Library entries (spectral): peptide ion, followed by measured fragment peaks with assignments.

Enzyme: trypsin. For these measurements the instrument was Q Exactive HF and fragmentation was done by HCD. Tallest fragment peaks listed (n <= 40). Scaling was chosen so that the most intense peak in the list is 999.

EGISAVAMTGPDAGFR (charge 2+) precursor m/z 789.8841
104.0534 95 imm(M)
175.1187 97 y1
187.0715 198 b2
218.1491 37
243.0790 39
254.1501 95
258.1451 92 GIS internal
260.1054 114
272.1586 36 a3
282.1435 48 b3-H2O
300.1549 91 b3
302.0927 179
327.1304 134
329.1819 86 GISA internal
345.1395 49
347.1387 38
351.1663 120
369.1768 129 b4-H2O
387.1877 88 b4
412.2164 47
422.2019 153
426.1966 47
430.2300 104 a5
440.2111 187 b5-H2O
444.2089 103
450.2455 293 y4
458.2252 162 b5
494.2593 41
529.2988 46 a6
539.2822 151 b6-H2O
557.2943 110 b6
610.3170 92 b7-H2O
662.3276 170 y6
719.3473 490 y7
820.3958 429 y8
951.4349 457 y9
1022.4729 999 y10
1121.5452 399 y11
1192.5764 121 y12
1279.6063 163 y13
How sure: confident

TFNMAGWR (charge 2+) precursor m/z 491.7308
101.0710 43
120.0810 222 imm(F)
124.1113 35
129.1024 42
136.0758 117
147.1124 42
165.1530 23
175.1189 32 y1
177.1012 32
185.1650 159
199.1801 34
213.1588 47
215.1161 33
216.1231 601
221.0919 59
221.1285 999 a2
242.1383 49
249.1227 158 b2
302.0689 61
302.1084 70
314.1953 102
355.3848 26
356.2062 176
363.1642 52 b3
415.2206 443
418.2180 138 y3
489.2571 213 y4
516.2871 57
620.2986 203 y5
663.3569 124
670.2902 32
717.3159 119 y6-NH3
734.1999 36
734.3414 729 y6
756.3143 48
757.4697 29
819.4463 28
892.3728 29
How sure: confident

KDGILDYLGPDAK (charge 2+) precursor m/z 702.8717
129.1023 999 y1-H2O
130.0861 73 y1-NH3
147.1123 210 y1
154.5692 42
160.4648 43
200.1386 88 y2-H2O
213.0861 49 PD internal
214.1557 45
215.1380 97
218.1502 880 y2
226.1180 113 b2-H2O
244.1295 387 b2
270.1061 75 GPD internal
284.1238 96 b3-NH3
286.1386 67 DGI internal
302.0801 331
318.1285 60
369.2133 51
386.2395 180 a4
412.2204 46 y4-H2O
414.2343 99 b4
430.2280 321 y4
487.2519 637 y5
499.3175 56
527.3187 113 b5
600.3340 198 y6
642.3447 294 b6
693.8663 87 p-H2O++
694.3519 112 p-NH3++
763.3930 378 y7
805.4154 79 b7
878.4189 323 y8
918.4880 110 b8
920.4800 49
975.5151 89 b9
991.5118 666 y9
1161.6133 327 y11
1187.5925 369 b11
1258.6162 64 b12
1276.6434 396 y12
How sure: confident

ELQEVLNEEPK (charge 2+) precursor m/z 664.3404
101.0714 302 imm(Q)
129.1022 39 y1-H2O
186.1234 102
197.1286 349
214.1167 37
215.1392 631 a2
225.1234 286 b2-H2O
226.1534 45 y2-H2O
241.0812 165
242.1500 137 LQ internal
243.1328 199 b2
244.1655 689 y2
258.1083 421 QE internal
302.0750 145
340.1515 96
353.1817 728 b3-H2O
355.1971 141 y3-H2O
357.1747 56 QEV internal
371.1915 135 b3
373.2065 128 y3
482.2240 432 b4-H2O
486.2172 53 LNEE internal
500.2348 128 b4
502.2520 161 y4
534.2736 272 y9-H2O++
534.7687 110 y9-NH3++
581.2906 123 b5-H2O
585.2885 57
599.2748 46 y5-NH3
616.2940 578 y5
616.3970 49
696.3176 37
729.3781 999 y6
828.4482 610 y7
842.3840 42
939.4756 53 y8-H2O
957.4905 630 y8
1068.5168 124 y9-NH3
1085.5458 269 y9
1116.5544 93
How sure: confident

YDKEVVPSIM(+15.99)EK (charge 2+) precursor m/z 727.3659
129.1024 459 y1-H2O
136.0759 101 imm(Y)
147.1132 58 y1
186.1234 117
214.1189 56
226.1188 70
240.1347 53
244.1291 97 DK internal
251.1045 29 a2
258.1435 54 y2-H2O
302.1068 71
357.2131 63 KEV internal
359.1921 57 y3-CH4SO
389.1814 50 b3-H2O
407.1914 147 b3
423.1902 116 y3
445.2090 30 PSIM(+15.99) internal
456.2847 108 KEVV internal
518.2236 119 b4-H2O
536.2331 329 b4
556.3220 28 y10-CH4SO++
571.3112 28
588.3229 178 y10++
607.3094 28 a5
617.2919 51 b5-H2O
635.3032 348 b5
656.3637 258 y6-CH4SO
695.3668 163 p-CH4SO++
706.3780 60 a6
716.3641 51 b6-H2O
718.3597 59 p-H2O++
720.2148 29
720.3601 999 y6
734.3725 316 b6
755.4295 94 y7-CH4SO
819.4282 365 y7
854.4999 83 y8-CH4SO
918.4991 233 y8
983.5369 80 y9-CH4SO
1047.5391 213 y9
How sure: confident